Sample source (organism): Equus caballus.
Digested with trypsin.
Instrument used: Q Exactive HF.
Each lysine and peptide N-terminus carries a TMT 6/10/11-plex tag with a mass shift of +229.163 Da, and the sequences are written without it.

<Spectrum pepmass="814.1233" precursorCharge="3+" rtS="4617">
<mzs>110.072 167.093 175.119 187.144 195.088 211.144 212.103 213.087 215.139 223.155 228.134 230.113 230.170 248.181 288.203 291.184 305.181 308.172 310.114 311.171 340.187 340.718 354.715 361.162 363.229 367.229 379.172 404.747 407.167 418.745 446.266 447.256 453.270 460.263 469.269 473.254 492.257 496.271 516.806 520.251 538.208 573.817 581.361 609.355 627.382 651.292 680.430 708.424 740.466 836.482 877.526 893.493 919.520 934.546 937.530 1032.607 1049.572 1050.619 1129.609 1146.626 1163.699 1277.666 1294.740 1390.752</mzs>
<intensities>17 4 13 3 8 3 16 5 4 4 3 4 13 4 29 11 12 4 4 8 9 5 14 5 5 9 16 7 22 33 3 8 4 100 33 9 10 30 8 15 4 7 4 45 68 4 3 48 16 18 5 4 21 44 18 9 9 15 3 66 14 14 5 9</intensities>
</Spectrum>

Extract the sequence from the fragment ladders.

The neutral mass calculated from the precursor m/z 814.1233 and charge 3+ is 2439.348 Da.

y series, reading in from the C-terminus, initial value water plus a proton (19.018):
y1 175.119: +156.101 = R
y2 288.203: +113.084 = L/I
y? 627.382: +339.179 = a gap of unknown composition
y? 740.466: +113.084 = L/I
y? 877.526: +137.060 = H
y? 934.546: +57.020 = G
y? 1049.572: +115.026 = D
y? 1146.626: +97.054 = P
y? 1277.666: +131.040 = M
y? 1390.752: +113.086 = L/I
Whole peptide (MH+) minus the last y ion: 1049.60 = a gap of unknown composition

From the N-terminus, the b series, with one proton (1.007) as its origin:
b1 367.229: +366.222 = H with the terminal +229.16
b2 496.271: +129.042 = E
b3 609.355: +113.084 = L/I
b4 708.424: +99.069 = V
b5 836.482: +128.058 = Q
b6 937.530: +101.048 = T
b7 1050.619: +113.089 = L/I
b8 1163.699: +113.080 = L/I
b9 1294.740: +131.041 = M

The steps fix HELVQTLLMPDGHL(339.179 Da)LR, where a mass stands for residues that they leave open. Each L may be isoleucine.

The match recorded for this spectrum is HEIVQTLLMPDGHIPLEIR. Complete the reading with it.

339.179 Da is PLE, whose residues add up to 339.179.
Calculated mass 2439.351 Da; observed 2439.348 Da.

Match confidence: 0.99
Fragment annotation:
110.072 → Imm-H
167.093 → internal GH-CO
175.119 → y1
187.144 → internal TL-CO
195.088 → internal GH
211.144 → internal IP
212.103 → internal QT-H2O
213.087 → internal PD
215.139 → internal TL
228.134 → internal VQ
230.113 → internal QT
230.170 → intact tag
288.203 → y2
305.181 → b3^2
308.172 → internal GHI
310.114 → internal DGH
340.187 → internal PLE
354.715 → b4^2
367.229 → b1
407.167 → internal PDGH
418.745 → b5^2
453.270 → internal IPLE
460.263 → b6-H2O^2
469.269 → b6^2
496.271 → b2
516.806 → b7-H2O^2
520.251 → internal PDGHI
573.817 → y10^2
581.361 → a3
609.355 → b3
627.382 → y5
680.430 → a4
708.424 → b4
740.466 → y6
836.482 → b5
877.526 → y7
919.520 → b6-H2O
934.546 → y8
937.530 → b6
1032.607 → b7-H2O
1049.572 → y9
1050.619 → b7
1129.609 → y10-NH3
1146.626 → y10
1163.699 → b8
1277.666 → y11
1294.740 → b9
1390.752 → y12